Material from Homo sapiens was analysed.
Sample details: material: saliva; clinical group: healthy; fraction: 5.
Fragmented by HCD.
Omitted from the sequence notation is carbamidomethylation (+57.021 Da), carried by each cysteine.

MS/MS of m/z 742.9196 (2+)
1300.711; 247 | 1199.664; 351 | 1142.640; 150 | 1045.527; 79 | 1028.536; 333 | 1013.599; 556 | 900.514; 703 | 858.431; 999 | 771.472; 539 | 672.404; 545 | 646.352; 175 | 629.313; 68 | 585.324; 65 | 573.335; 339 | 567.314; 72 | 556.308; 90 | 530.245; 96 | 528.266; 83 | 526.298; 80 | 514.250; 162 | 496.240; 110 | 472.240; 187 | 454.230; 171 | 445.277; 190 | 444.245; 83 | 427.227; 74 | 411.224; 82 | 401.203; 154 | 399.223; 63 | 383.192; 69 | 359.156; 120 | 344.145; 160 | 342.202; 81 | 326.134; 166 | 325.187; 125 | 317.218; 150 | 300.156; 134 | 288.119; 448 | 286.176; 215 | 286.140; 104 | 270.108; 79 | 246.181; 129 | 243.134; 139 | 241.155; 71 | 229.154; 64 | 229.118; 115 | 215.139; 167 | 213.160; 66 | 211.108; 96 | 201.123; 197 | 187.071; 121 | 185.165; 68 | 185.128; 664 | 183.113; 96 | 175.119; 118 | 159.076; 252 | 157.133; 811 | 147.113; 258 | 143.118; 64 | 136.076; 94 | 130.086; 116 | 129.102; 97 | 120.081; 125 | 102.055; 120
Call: ALTGELEVVQQAVK, 99%
Modified residues: none; Theoretical neutral mass: 1483.8246 Da; Mass error: +0.0 ppm; Intensity explained: 71%; Species: Homo sapiens; Observed mass: 1483.825 Da
Annotation:
mz,ion
102.055,imm. E
129.102,y1-18
130.086,y1-17
147.113,y1
157.133,a2
159.076,int TG
185.128,b2
187.071,int GE
201.123,int EV-28
211.108,int EV-18
215.139,int LT
229.118,int EV
229.154,y2-17
243.134,int EL
246.181,y2
270.108,int TGE-18
286.176,b3
288.119,int TGE
300.156,int GEL
317.218,y3
325.187,b4-18
342.202,int LEV
401.203,int LTGE
427.227,int VQQA
444.245,a5
445.277,y4
454.230,b5-18
472.240,b5
556.308,y5-17
567.314,b6-18
573.335,y5
585.324,b6
672.404,y6
771.472,y7
900.514,y8
1013.599,y9
1142.640,y10
1199.664,y11
1300.711,y12